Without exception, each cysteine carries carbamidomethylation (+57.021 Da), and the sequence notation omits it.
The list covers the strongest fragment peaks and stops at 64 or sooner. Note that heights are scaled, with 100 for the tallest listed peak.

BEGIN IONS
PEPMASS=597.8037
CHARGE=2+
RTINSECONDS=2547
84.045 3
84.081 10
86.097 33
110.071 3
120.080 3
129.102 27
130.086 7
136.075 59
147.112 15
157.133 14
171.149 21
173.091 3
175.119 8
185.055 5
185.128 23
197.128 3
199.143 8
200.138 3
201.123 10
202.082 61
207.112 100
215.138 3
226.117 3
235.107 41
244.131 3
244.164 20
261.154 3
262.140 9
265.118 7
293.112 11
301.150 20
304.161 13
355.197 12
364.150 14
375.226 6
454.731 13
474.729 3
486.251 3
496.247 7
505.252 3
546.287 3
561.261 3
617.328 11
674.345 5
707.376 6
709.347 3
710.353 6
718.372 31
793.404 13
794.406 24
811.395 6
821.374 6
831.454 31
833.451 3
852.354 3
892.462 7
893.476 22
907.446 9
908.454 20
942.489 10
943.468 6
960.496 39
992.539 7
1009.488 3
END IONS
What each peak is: 147.112 y1, 262.140 y2, 375.226 y3, 617.328 y5, 718.372 y6, 831.454 y7, 960.496 y8, 235.107 b2, 364.150 b3, 129.102 y1-H2O, 130.086 y1-NH3, 244.131 y2-H2O, 486.251 y4-NH3, 942.489 y8-H2O, 943.468 y8-NH3, 207.112 a2, 197.128 int. LT-H2O, 215.138 int. LT, 265.118 int. YE-CO, 293.112 int. YE, 84.045 imm(E-H2O), 84.081 imm(K-NH3), 86.097 imm(L/I), 136.075 imm(Y)
Proposed peptide: AYELTNQLDK
Certainty: 99%
Error: +0.0 ppm; Explained intensity: 54%; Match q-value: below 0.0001; Protein match: PCI domain-containing protein (100114055, A0A7M7G7B9)

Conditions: The biological source of the sample is Nasonia vitripennis. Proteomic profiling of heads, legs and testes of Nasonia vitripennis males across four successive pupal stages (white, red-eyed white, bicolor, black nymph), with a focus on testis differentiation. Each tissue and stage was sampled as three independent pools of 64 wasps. The digestion used trypsin. MS used: Q Exactive HF.